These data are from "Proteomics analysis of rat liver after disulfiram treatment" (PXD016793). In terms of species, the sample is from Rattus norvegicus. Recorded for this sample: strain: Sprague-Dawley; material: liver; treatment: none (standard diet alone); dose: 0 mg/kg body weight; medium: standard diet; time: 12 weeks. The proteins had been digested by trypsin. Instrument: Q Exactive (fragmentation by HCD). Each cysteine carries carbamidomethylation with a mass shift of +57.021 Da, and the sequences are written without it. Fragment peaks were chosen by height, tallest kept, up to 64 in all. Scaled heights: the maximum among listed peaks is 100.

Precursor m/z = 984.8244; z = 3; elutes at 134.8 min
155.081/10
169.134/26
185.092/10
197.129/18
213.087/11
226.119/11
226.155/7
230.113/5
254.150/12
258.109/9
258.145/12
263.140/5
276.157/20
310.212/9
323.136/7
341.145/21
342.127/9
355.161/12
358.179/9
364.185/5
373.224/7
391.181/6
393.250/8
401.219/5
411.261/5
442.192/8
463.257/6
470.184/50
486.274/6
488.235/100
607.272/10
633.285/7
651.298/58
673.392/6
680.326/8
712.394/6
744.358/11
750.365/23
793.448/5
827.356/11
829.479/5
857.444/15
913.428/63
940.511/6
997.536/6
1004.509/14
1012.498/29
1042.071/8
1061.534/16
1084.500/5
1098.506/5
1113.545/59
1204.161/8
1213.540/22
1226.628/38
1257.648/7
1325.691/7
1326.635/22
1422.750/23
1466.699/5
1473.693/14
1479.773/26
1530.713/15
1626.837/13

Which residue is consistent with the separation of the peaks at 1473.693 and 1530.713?
Observed 57.020, residue mass 57.021, matched to glycine (G).

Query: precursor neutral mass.
(m/z − 1.00728) × 3 = 2951.451 Da.

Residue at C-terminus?
Lysine, symbol K.

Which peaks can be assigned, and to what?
{"276.157": "y2", "391.181": "y3", "488.235": "y4", "651.298": "y5", "750.365": "y6", "913.428": "y7", "1012.498": "y8", "1113.545": "y9", "1226.628": "y10", "1325.691": "y11", "1422.750": "y12", "1479.773": "y13", "1626.837": "y14", "213.087": "b2", "341.145": "b3", "470.184": "b4", "680.326": "b6", "827.356": "b7", "1084.500": "b9", "1213.540": "b10", "607.272": "b10^2", "1326.635": "b11", "1473.693": "b12", "1530.713": "b13", "258.145": "y2-18", "633.285": "y5-18", "323.136": "b3-18", "185.092": "a2", "442.192": "a4", "155.081": "int(GP)", "169.134": "int(PV-28)", "197.129": "int(PV)", "226.119": "int(PQ)", "230.113": "int(QE-28)", "254.150": "int(GPV)", "258.109": "int(QE)", "263.140": "int(VY)", "310.212": "int(PVL)", "342.127": "int(PDE)", "355.161": "int(PQE)", "358.179": "int(PIM[Oxidation])", "364.185": "int(TVY)", "401.219": "int(FGPV)", "411.261": "int(PVLT)", "463.257": "int(TVYV)", "486.274": "int(PIM[Oxidation]K)", "673.392": "int(PVLTVY)", "744.358": "int(PIM[Oxidation]KEE)"}

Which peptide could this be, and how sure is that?
DPQEPIM[Oxidation]KEEIFGPVLTVYVYPDEK
Confidence in the match: near certain, 99%
Close rivals: -

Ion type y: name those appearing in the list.
y2, y3, y4, y5, y6, y7, y8, y9, y10, y11, y12, y13 and y14.